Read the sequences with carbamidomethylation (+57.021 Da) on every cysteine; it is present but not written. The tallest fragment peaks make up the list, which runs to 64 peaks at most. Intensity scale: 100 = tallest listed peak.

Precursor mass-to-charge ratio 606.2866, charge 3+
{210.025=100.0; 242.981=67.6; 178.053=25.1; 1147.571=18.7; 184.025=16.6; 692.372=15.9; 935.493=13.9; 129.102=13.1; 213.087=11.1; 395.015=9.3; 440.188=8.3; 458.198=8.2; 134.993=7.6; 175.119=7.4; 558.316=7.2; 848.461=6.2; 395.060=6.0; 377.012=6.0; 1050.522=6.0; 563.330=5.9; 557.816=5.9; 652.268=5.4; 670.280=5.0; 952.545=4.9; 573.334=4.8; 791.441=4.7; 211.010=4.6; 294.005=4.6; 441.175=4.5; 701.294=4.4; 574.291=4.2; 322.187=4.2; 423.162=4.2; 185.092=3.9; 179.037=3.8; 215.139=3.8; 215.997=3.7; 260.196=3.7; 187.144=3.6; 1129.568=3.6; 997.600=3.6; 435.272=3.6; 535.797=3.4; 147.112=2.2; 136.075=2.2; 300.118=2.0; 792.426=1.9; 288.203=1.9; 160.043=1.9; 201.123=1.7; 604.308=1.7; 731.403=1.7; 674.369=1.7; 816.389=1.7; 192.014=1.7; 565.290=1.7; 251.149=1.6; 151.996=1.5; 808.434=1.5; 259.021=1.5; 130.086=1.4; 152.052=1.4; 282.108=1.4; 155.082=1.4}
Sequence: QAGSNPDPDSGVEQIFR
ID confidence: 0.99
Elemental formula: C76H117N23O29
Precursor error: -0.4 ppm
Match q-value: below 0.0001
Source protein: Tol-Pal system protein TolQ (tolQ, P50598)
Residues: 73-89
Species: Pseudomonas aeruginosa
Assigned peaks: 175.119 is y1+, 322.187 is y2+, 435.272 is y3+, 563.330 is y4+, 692.372 is y5+, 791.441 is y6+, 848.461 is y7+, 935.493 is y8+, 1050.522 is y9+, 1147.571 is y10+, 574.291 is y10++, 458.198 is b5+, 670.280 is b7+, 674.369 is y5-H2O+, 1129.568 is y10-H2O+, 565.290 is y10-H2O++, 440.188 is b5-H2O+, 441.175 is b5-NH3+, 652.268 is b7-H2O+, 282.108 is int. PDS-H2O, 300.118 is int. PDS

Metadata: The sample material stems from Pseudomonas aeruginosa PAO1. The proteins underwent trypsin digestion. Run on Q Exactive.